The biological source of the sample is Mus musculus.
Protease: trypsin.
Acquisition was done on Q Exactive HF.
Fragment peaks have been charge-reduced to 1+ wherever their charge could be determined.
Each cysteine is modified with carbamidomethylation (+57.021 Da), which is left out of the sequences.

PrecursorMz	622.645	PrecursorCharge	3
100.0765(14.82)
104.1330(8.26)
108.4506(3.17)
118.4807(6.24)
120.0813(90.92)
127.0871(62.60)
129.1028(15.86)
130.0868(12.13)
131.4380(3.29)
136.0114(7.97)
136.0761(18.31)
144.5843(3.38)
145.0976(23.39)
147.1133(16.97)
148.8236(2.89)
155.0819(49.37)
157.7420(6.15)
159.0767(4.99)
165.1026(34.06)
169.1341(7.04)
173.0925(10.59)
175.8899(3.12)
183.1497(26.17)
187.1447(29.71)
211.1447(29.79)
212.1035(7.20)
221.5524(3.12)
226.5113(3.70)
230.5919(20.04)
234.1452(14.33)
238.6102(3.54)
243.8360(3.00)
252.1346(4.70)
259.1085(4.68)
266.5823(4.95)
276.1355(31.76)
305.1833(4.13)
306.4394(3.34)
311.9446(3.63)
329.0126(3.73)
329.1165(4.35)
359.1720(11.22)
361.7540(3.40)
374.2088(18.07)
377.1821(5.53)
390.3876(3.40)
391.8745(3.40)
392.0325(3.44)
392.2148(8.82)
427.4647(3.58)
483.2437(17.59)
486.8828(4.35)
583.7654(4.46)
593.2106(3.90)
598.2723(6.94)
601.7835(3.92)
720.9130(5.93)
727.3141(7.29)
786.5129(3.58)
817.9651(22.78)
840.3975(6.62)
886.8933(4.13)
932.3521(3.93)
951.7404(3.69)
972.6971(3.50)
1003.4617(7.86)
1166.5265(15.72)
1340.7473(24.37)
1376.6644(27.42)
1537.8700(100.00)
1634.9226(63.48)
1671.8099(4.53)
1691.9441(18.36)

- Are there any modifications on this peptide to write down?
  Negative.

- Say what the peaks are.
  - y4, 483.2437
- y5, 598.2723
- y6, 727.3141
- y7, 840.3975
- y8, 1003.4617
- y9, 1166.5265
- y9++, 583.7654
- y11, 1376.6644
- b2, 276.1355
- b3, 377.1821
- b2-NH3, 259.1085
- b3-H2O, 359.1720
- internal PLY, 374.2088
- F immonium, 120.0813
- Y immonium, 136.0761

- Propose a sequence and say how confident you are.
  * FQTIPLYYIEDHNGR | very strong